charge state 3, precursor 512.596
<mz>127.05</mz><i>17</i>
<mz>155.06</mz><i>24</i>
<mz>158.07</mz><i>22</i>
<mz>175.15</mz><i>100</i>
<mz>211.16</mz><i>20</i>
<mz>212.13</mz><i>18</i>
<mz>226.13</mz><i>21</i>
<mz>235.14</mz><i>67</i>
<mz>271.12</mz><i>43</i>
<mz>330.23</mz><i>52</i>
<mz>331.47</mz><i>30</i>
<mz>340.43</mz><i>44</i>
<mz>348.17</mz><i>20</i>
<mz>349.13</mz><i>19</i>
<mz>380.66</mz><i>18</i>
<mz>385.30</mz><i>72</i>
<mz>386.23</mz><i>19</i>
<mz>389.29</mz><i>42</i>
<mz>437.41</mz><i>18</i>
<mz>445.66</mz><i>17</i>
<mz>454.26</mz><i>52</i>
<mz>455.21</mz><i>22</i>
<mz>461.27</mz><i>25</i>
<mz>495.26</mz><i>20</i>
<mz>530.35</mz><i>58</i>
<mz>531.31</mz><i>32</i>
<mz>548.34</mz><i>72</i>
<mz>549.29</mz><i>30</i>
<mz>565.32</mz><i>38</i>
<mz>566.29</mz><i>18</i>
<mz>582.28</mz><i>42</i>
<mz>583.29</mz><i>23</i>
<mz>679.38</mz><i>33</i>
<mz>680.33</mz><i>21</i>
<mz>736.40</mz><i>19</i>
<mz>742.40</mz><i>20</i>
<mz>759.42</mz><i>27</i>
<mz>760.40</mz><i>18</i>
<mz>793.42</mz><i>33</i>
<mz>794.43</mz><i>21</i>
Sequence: HPLLSPGGPQS[Phospho]PLR 99%
Theoretical neutral mass: 1534.7657 Da
Intensity explained: 62%
Cleavages seen: 8 of 13
Source protein: Calmodulin-regulated spectrin-associated protein 3 (Camsap3, Q80VC9)
Location: 358-371
Taxon: Mus musculus
Residues the ladder does not order: H1-P2, P6-G8, Q10-S11, P12-L13
Peaks accounted for: 158.07 [y1-NH3], 175.15 [y1], 235.14 [b2], 330.23 [b3-H2O], 348.17 [b3], 385.30 [y3], 386.23 [y3 isotope], 389.29 [y6 2+], 437.41 [y8-H2O 2+], 454.26 [y4-H3PO4], 455.21 [y4-H3PO4 isotope], 461.27 [b4], 530.35 [b5-H2O], 548.34 [b5], 549.29 [b5 isotope], 582.28 [y5-H3PO4], 679.38 [y6-H3PO4], 680.33 [y5], 736.40 [y7-H3PO4], 759.42 [b8]

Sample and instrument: Organism: Mus musculus. MS/MS acquired on Orbitrap Fusion Lumos. Fragment m/z values are accurate only to about 0.5.